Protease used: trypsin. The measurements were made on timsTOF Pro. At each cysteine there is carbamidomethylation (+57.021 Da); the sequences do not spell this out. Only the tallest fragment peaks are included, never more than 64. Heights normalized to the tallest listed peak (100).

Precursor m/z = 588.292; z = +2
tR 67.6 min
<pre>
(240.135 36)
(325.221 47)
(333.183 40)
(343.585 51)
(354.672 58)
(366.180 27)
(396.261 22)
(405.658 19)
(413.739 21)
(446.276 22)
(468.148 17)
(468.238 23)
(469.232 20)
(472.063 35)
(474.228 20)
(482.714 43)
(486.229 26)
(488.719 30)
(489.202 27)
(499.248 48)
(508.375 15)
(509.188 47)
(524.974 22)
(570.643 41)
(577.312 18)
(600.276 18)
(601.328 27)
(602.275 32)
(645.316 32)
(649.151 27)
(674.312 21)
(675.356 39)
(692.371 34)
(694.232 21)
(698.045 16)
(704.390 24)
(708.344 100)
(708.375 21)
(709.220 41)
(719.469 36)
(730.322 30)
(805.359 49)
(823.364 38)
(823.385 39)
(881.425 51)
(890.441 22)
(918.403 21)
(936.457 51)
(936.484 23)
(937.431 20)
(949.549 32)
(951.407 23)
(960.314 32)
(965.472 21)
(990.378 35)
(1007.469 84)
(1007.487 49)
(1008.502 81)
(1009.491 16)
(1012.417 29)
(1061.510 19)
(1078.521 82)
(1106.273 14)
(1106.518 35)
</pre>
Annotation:
* 333.183 = y3 +TGR
* 446.276 = y4 +L
* 577.312 = y5 +M
* 708.344 = y6 +M
* 354.672 = y6^2+
* 823.385 = y7 +D
* 936.457 = y8 +L
* 1007.487 = y9 +A
* 1078.521 = y10 +A
* 240.135 = b3 +PAA
* 468.238 = b5 +LD
* 730.322 = b7 +MM
* 805.359 = y7-18
* 1061.510 = y10-17
Candidates:
1. PAALDMMLTGR - 0.99
Formula: C49H86N14O15S2
Matched intensity: 28%
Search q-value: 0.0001
Measured neutral mass: 1174.569 Da
Peptide ends: one end was not made by the enzyme
Residues whose order the peaks leave open: T9-R11